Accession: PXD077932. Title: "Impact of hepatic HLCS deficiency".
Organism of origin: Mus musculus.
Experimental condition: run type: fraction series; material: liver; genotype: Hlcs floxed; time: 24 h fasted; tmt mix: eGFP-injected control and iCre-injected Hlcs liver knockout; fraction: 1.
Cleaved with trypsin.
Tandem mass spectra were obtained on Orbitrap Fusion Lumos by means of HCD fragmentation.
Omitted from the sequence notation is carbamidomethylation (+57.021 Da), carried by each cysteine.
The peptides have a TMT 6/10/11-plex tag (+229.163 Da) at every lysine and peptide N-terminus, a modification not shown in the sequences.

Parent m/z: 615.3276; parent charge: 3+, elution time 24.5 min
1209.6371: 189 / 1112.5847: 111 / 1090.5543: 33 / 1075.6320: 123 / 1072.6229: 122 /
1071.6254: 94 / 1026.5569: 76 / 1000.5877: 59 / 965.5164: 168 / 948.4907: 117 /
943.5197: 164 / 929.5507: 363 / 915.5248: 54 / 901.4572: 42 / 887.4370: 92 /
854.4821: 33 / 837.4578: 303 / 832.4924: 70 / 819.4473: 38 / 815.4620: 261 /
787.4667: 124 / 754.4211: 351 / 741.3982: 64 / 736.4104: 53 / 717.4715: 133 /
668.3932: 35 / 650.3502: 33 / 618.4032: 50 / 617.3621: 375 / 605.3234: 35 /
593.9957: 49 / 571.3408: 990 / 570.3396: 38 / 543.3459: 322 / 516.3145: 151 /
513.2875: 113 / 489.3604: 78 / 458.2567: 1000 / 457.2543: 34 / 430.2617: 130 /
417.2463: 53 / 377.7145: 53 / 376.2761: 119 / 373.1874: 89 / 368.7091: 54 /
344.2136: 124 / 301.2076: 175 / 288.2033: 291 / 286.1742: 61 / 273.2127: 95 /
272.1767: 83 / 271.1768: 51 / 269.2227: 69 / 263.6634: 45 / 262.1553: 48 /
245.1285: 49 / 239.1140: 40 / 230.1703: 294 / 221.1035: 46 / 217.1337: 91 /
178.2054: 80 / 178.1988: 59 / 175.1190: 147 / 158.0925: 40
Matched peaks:
| m/z | ion |
|---|---|
| 175.1190 | y1 +R |
| 288.2033 | y2 +L |
| 417.2463 | y3 +E |
| 516.3145 | y4 +V |
| 617.3621 | y5 +T |
| 754.4211 | y6 +H |
| 377.7145 | y6++ |
| 901.4572 | y7 +M[+15.9949] |
| 344.2136 | b1 +N |
| 458.2567 | b2 +N |
| 571.3408 | b3 +I |
| 668.3932 | b4 +P |
| 815.4620 | b5 +F |
| 943.5197 | b6 +Q |
| 1090.5543 | b7 +M[+15.9949] |
| 158.0925 | y1-NH3 |
| 271.1768 | y2-NH3 |
| 736.4104 | y6-H2O |
| 368.7091 | y6-H2O++ |
| 837.4578 | y7-CH4SO |
| 965.5164 | y8-CH4SO |
| 1112.5847 | y9-CH4SO |
| 1209.6371 | y10-CH4SO |
| 1026.5569 | b7-CH4SO |
| 430.2617 | a2 |
| 543.3459 | a3 |
| 787.4667 | a5 |
| 915.5248 | a6 |
| 593.9957 | parent-CH4SO+++ |
| 217.1337 | int. PF-CO |
| 221.1035 | int. HT-H2O |
| 239.1140 | int. HT |
| 245.1285 | int. PF |
| 373.1874 | int. PFQ |
| 230.1703 | intact tag |
Match: NNIPFQM[+15.9949]HTVELR
Confidence: secure, 99%
Lower-ranked matches: none in contention
PTMs: oxidation on M7 | Molecular formula: C78[13C]4H131N22[15N]O23S | Theoretical neutral mass: 1842.9613 Da | Error: -0.2 ppm | Intensity explained: 72% | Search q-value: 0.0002 | Organism: Mus musculus | Neutral mass: 1842.961 Da | Order taken from the database: none